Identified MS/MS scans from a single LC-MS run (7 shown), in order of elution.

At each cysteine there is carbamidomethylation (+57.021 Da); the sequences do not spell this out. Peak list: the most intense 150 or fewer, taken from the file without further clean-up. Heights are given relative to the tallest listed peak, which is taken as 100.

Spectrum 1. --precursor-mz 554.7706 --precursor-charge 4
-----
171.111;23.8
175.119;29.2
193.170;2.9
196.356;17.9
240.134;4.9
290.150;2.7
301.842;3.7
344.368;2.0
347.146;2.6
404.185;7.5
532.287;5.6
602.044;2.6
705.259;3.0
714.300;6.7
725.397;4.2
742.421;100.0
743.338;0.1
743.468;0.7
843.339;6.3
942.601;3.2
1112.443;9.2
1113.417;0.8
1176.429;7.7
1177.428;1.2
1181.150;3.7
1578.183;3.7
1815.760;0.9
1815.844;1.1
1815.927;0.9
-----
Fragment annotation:
mz,ion
742.421,y6
175.119,y1
171.111,b2
404.185,y3
532.287,y4
725.397,y6-NH3
290.150,y2
1815.927,y15
Candidates:
#1 AVDDRTPEEM[Oxidation]GEKPLKNDR: fairly confident, 90%
Precursor error: -0.3 ppm

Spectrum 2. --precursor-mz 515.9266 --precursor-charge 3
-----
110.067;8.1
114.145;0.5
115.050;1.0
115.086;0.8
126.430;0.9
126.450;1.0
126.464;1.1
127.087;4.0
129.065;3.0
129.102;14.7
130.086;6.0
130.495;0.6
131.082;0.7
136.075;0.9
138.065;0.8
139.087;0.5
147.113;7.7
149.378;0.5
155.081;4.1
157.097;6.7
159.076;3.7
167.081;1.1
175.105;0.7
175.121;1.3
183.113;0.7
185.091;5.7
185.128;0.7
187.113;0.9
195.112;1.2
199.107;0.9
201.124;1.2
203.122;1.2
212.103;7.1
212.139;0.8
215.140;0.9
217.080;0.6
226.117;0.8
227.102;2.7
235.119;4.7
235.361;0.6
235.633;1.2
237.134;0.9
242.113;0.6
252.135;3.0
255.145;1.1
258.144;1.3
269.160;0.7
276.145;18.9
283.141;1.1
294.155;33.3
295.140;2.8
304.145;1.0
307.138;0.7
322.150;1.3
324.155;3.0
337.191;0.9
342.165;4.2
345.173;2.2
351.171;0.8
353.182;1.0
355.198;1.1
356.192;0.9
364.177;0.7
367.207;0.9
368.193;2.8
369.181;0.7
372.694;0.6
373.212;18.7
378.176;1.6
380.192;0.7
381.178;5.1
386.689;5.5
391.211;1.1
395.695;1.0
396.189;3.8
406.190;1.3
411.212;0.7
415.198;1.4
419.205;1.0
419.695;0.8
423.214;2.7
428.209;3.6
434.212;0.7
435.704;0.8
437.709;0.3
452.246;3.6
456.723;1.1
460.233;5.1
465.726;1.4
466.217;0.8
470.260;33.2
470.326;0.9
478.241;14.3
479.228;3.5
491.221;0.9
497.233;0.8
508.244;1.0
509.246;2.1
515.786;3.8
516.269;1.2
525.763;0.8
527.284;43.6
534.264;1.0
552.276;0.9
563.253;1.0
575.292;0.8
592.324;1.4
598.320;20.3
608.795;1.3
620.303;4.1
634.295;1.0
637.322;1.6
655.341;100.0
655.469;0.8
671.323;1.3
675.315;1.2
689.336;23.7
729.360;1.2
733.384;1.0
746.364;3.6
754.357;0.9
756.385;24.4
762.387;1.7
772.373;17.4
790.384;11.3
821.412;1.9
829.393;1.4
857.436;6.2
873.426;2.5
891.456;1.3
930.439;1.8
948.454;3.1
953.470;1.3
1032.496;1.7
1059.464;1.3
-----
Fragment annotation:
mz,ion
655.341,y7
527.284,y5
294.155,b3
470.260,y4
756.385,y8
689.336,b7
598.320,y6
276.145,b3-H2O
373.212,y3
772.373,b8-H2O
129.102,a2
478.241,b5
790.384,b8
147.113,y1
212.103,int. PN
157.097,b2
857.436,y9
130.086,y1-NH3
185.091,int. PS
386.689,b8-H2O 2+
381.178,int. GPPE
460.233,b5-H2O
235.119,int. HP
155.081,int. GP
127.087,int. GP-CO
396.189,int. PSPN
159.076,int. TG
452.246,y4-H2O
948.454,b10
129.065,int. GA
252.135,int. GPP
324.155,int. PPE
227.102,int. PE
873.426,b9-H2O
345.173,b7 2+
930.439,b10-H2O
762.387,a8
465.726,b10-H2O 2+
953.470,y10-H2O
322.150,int. HPS
671.323,b7-H2O
258.144,y2-H2O
235.633,y4 2+
195.112,int. PP
283.141,int. GAGP
167.081,int. PS-H2O
355.198,y3-H2O
391.211,b4
395.695,b8 2+
419.205,int. HPSP
237.134,int. VH
199.107,int. PE-CO
226.117,int. AGP
575.292,b6
525.763,y11-H2O 2+
466.217,b10-NH3 2+
497.233,int. PSPNT
131.082,int. TG-CO
139.087,b2-H2O
437.709,b9-NH3 2+
Candidates:
#1 GVHPSPNTTGAGPPEK: confident, 99%
Precursor error: -0.2 ppm

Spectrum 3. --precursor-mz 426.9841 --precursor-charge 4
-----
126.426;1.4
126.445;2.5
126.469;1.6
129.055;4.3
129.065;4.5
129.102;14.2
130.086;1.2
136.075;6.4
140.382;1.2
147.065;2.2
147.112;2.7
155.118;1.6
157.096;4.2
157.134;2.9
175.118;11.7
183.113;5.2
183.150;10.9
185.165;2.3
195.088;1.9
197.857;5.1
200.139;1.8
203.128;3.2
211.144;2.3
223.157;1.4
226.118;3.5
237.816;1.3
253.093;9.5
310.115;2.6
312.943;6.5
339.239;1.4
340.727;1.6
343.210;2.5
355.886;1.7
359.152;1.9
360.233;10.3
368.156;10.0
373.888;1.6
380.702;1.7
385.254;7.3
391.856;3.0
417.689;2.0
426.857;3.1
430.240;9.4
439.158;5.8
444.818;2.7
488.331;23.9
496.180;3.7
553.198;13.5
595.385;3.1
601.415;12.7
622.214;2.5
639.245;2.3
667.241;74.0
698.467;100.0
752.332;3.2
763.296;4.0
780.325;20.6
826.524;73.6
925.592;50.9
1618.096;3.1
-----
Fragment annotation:
mz,ion
698.467,y6
667.241,b7
826.524,y8
925.592,y9
488.331,y4
780.325,b8
129.102,int. VG-CO
553.198,b6
601.415,y5
175.118,y1
183.150,int. PL-CO
360.233,y3
253.093,b2
385.254,y7 2+
439.158,b4
129.065,int. GA
157.096,int. VG
763.296,b8-NH3
496.180,b5
226.118,int. GAP
752.332,a8
310.115,b3
343.210,y3-NH3
639.245,a7
211.144,int. PL
195.088,int. HG
339.239,int. PLK
Candidates:
#1 DHGEGGNIVGAPLKGKR: confident, 99%
Precursor error: +0.3 ppm

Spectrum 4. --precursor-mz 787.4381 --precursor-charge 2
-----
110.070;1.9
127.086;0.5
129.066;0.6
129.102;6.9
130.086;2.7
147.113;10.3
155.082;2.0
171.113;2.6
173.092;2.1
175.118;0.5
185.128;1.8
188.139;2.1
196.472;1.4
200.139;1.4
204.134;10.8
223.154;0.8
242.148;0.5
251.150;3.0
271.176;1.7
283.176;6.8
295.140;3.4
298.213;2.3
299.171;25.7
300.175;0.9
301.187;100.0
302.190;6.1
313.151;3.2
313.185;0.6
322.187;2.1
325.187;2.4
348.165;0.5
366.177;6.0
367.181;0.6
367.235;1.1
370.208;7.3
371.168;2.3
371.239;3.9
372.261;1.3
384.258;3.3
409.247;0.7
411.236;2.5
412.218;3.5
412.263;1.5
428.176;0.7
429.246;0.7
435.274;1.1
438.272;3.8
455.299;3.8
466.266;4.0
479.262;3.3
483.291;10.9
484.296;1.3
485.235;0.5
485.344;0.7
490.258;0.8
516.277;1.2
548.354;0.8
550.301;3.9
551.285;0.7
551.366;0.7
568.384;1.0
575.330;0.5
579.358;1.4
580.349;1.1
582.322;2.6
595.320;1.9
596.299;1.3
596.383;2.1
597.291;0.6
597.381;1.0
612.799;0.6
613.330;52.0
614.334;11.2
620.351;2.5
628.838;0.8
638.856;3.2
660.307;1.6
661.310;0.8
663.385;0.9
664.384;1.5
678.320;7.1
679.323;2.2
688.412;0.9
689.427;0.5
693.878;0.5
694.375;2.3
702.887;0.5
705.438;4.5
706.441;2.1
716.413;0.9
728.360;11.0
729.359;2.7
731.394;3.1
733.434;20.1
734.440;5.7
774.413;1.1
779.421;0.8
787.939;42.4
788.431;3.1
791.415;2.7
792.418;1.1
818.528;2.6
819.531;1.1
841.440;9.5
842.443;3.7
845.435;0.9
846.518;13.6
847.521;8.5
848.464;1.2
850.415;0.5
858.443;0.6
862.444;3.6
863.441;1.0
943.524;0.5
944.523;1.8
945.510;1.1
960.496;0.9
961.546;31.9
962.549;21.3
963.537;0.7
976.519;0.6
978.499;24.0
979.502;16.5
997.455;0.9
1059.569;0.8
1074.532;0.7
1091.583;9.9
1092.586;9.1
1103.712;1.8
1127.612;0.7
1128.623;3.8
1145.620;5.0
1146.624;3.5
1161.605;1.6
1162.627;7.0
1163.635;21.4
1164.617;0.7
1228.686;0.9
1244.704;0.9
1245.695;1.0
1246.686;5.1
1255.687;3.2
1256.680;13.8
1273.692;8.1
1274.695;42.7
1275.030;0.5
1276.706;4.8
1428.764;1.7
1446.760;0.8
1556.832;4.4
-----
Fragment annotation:
mz,ion
301.187,y3
613.330,y6
961.546,b9
299.171,b3
978.499,y9
962.549,b9 isotope
733.434,b7
979.502,y9 isotope
846.518,b8
614.334,y6 isotope
728.360,y7
483.291,b5
204.134,y2
147.113,y1
1091.583,y10
841.440,y8
1092.586,y10 isotope
847.521,b8 isotope
1273.692,b12
370.208,int. GQIA
1162.627,y11
129.102,y1-H2O
283.176,y3-H2O
302.190,y3 isotope
366.177,int. HID
734.440,b7 isotope
1145.620,b11
705.438,a7
466.266,b5-NH3
455.299,a5
842.443,y8 isotope
1146.624,b11 isotope
412.218,y4-NH3
295.140,int. PSQ-H2O
479.262,int. LHID
313.151,int. PSQ
1255.687,b12-H2O
251.150,int. LH
130.086,y1-NH3
729.359,y7 isotope
171.113,b2
818.528,a8
411.236,y4-H2O
298.213,int. IAL
322.187,int. ALH
706.441,a7 isotope
155.082,int. PG
110.070,imm H
595.320,y6-H2O
944.523,b9-NH3
185.128,int. IA
271.176,a3
484.296,b5 isotope
596.299,y6-NH3
516.277,y5
435.274,int. IALH
819.531,a8 isotope
1245.695,a12
716.413,b7-NH3
300.175,b3 isotope
960.496,y9-H2O
223.154,int. LH-CO
628.838,b12-NH3 2+
1127.612,b11-H2O
429.246,y4
428.176,int. DPSQ
313.185,int. QIA
367.181,int. HID isotope
693.878,y13-NH3 2+
242.148,int. QI
127.086,int. PG-CO
Candidates:
#1 LGQIALHIDPSQPGK: confident, 99%
Precursor error: -0.5 ppm

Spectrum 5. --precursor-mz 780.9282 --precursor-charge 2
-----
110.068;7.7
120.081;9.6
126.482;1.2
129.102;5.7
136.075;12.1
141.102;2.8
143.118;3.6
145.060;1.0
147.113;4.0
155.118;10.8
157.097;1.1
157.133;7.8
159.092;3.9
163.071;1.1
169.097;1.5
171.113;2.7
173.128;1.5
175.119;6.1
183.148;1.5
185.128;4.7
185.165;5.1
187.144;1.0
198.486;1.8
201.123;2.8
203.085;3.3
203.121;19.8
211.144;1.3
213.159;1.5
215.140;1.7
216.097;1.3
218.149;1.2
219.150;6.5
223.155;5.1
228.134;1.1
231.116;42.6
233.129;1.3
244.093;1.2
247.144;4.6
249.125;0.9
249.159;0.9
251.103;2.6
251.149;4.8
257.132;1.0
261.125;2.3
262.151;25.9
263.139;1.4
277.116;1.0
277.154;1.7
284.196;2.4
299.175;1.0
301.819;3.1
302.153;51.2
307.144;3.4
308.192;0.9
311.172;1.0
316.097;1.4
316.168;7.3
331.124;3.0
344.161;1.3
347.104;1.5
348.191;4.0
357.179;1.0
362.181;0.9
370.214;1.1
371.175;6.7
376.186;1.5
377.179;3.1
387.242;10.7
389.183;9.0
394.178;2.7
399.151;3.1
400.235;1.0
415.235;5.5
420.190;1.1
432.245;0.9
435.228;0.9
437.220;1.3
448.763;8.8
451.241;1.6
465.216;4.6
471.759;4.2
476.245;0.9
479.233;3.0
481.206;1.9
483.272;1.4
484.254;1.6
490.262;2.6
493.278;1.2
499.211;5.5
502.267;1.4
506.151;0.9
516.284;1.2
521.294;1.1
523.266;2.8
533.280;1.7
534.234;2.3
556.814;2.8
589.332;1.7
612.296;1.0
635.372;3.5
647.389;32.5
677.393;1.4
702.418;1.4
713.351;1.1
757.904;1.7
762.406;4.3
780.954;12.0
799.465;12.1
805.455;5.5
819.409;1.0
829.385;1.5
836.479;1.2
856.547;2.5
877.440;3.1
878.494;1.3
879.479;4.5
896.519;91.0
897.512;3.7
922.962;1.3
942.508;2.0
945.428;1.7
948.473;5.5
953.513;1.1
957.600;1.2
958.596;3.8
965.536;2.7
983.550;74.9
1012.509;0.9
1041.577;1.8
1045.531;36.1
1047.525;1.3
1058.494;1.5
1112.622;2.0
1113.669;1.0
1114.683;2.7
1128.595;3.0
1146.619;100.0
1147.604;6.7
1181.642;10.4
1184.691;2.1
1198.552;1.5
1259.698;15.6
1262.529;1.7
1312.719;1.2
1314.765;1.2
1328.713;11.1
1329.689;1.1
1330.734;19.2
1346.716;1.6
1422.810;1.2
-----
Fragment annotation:
mz,ion
1146.619,y10
896.519,y8
983.550,y9
302.153,b3
231.116,b2
262.151,y2
203.121,a2
1330.734,y12
1259.698,y11
136.075,imm Y
799.465,y7
387.242,a4
448.763,y8 2+
157.133,int. AI-CO
316.168,int. MAI
175.119,y1
415.235,b4
185.165,int. LV-CO
185.128,int. AI
348.191,int. AIY
635.372,int. PPLVLD
203.085,int. MA
377.179,y3
479.233,int. MAIY
1128.595,y10-H2O
965.536,y9-H2O
251.103,int. YS
490.262,y4
589.332,y5
277.154,int. IY
183.148,int. PL-CO
213.159,int. LV
483.272,y9-H2O 2+
702.418,y6
211.144,int. PL
1312.719,y12-H2O
400.235,y7 2+
249.159,int. IY-CO
Candidates:
#1 VMAIYSPPLVLDSR: confident, 99%
Precursor error: +2.4 ppm

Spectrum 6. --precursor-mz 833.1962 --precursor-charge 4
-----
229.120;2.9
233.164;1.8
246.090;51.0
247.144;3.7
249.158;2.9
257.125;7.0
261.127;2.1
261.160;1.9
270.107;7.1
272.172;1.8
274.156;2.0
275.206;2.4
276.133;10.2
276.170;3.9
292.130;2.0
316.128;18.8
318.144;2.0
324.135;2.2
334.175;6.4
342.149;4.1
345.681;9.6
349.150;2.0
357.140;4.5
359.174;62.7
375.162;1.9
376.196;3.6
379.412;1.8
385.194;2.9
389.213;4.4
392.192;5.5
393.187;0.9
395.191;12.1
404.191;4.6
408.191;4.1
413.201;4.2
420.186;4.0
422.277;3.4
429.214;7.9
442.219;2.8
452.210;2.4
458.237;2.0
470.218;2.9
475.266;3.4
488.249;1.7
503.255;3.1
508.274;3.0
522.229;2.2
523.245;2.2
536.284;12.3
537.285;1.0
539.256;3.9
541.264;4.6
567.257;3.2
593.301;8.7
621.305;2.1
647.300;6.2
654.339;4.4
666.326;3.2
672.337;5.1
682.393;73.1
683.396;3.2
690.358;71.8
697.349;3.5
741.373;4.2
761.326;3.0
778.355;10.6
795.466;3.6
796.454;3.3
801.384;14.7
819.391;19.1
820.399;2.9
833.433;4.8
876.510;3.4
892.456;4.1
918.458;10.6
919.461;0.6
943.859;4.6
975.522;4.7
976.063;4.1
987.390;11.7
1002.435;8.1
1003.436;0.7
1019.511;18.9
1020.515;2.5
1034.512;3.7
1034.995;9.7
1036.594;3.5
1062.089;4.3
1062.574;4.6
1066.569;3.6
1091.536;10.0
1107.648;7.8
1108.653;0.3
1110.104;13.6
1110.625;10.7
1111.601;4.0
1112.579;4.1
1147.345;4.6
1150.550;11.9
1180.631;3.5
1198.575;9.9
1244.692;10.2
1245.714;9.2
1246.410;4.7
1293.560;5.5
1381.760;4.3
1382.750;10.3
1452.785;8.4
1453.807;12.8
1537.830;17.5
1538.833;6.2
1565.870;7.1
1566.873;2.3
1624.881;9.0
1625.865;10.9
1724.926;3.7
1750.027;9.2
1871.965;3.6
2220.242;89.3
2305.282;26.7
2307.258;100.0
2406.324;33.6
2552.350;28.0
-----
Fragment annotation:
mz,ion
682.393,y5
359.174,b3
246.090,b2
2552.350,y23
1110.104,y20 2+
536.284,int. PYFK
778.355,b8
276.133,int. GAF
1244.692,y10
1034.995,b21-NH3 2+
1750.027,y15
1452.785,y12
1107.648,y9
270.107,int. PGD
1565.870,y13
257.125,int. GAGA
334.175,int. IYG
357.140,int. SPGD
1381.760,y11
342.149,b3-NH3
408.191,int. MIY
1034.512,b21-H2O 2+
795.466,y6
1036.594,y8
422.277,y3
683.396,y5 isotope
761.326,b8-NH3
470.218,int. PGDSL
275.206,y2
1566.873,y13 isotope
522.229,b4
349.150,int. YGAG
292.130,int. YGA
537.285,int. PYFK isotope
1108.653,y9 isotope
Candidates:
#1 NMIYGAGAFVSPGDSLAIIAHHAQLIPYFKK: confident, 99%
Precursor error: +3.8 ppm

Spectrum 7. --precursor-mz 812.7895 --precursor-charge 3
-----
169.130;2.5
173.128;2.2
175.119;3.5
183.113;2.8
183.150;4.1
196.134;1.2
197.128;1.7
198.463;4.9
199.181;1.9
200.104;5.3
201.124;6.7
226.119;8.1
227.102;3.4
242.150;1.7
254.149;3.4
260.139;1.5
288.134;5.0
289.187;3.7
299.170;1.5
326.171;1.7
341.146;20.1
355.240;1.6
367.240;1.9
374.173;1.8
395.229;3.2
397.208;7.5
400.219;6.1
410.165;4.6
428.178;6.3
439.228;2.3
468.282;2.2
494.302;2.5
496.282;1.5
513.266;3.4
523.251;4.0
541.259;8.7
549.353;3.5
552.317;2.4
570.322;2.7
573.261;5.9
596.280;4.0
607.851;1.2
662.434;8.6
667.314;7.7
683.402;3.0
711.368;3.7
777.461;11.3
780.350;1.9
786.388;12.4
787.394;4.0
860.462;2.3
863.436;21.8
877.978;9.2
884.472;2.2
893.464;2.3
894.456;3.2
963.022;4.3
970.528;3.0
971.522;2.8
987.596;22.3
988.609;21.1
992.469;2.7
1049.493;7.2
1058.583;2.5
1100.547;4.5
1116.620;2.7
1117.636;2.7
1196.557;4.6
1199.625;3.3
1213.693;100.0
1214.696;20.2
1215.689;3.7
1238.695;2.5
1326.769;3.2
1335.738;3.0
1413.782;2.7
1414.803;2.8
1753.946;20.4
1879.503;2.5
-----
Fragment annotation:
mz,ion
1213.693,y10
987.596,y8
1753.946,y15
1214.696,y10 isotope
341.146,int. PQD
777.461,y6
541.259,int. PQDSL
662.434,y5
226.119,int. PQ
201.124,b2
428.178,int. PQDS
400.219,b4
200.104,int. AQ
1215.689,y10 2nd isotope
549.353,y4
175.119,y1
227.102,int. PE
254.149,b3-H2O
1326.769,y11
683.402,b7
183.113,b2-H2O
570.322,b6
494.302,y8 2+
552.317,b6-H2O
173.128,a2
326.171,int. PID
242.150,int. QL
299.170,int. QLG
Candidates:
#1 LSAQLGLPQDSLPEPIDIFKVR: confident, 99%
Precursor error: +1.7 ppm

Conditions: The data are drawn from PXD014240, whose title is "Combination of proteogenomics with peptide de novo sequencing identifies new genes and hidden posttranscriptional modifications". In terms of species, the sample is from Sordaria macrospora. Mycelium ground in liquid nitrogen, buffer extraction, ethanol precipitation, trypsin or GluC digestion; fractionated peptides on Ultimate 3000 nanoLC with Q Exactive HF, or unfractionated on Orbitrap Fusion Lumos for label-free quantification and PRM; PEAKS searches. Digestion of the proteins employed trypsin.